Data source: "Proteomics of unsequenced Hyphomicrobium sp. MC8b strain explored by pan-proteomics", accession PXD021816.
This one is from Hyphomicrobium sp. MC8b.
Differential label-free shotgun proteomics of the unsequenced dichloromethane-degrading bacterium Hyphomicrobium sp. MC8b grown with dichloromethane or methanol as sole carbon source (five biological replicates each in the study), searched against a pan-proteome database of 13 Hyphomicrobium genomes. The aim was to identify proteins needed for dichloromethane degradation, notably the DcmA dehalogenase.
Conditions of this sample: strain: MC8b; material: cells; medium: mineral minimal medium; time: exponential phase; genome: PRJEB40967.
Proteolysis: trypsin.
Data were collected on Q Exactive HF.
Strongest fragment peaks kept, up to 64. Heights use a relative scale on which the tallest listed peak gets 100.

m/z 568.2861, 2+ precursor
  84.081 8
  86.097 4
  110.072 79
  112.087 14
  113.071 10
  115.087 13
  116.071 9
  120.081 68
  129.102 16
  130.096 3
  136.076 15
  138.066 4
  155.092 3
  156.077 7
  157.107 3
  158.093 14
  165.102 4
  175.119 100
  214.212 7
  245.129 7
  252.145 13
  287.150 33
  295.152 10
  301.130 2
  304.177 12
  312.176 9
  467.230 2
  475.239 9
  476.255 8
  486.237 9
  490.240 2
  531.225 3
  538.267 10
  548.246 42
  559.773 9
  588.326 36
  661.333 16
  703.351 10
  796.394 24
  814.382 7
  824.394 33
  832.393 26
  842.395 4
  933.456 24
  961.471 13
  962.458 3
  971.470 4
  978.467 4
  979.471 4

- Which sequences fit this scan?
  FREDLYHR [almost certain, 99%]

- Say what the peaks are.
  175.119 -> y1, 312.176 -> y2, 475.239 -> y3, 588.326 -> y4, 703.351 -> y5, 832.393 -> y6, 304.177 -> b2, 548.246 -> b4, 661.333 -> b5, 824.394 -> b6, 157.107 -> y1-H2O, 158.093 -> y1-NH3, 295.152 -> y2-NH3, 814.382 -> y6-H2O, 971.470 -> y7-NH3, 486.237 -> y7-NH3++, 287.150 -> b2-NH3, 531.225 -> b4-NH3, 796.394 -> a6, 559.773 -> p-NH3++, 301.130 -> int YH, 86.097 -> imm L/I, 110.072 -> imm H, 112.087 -> imm R-NH3, 120.081 -> imm F, 136.076 -> imm Y

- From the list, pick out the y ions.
  y1, y2, y3, y4, y5 and y6.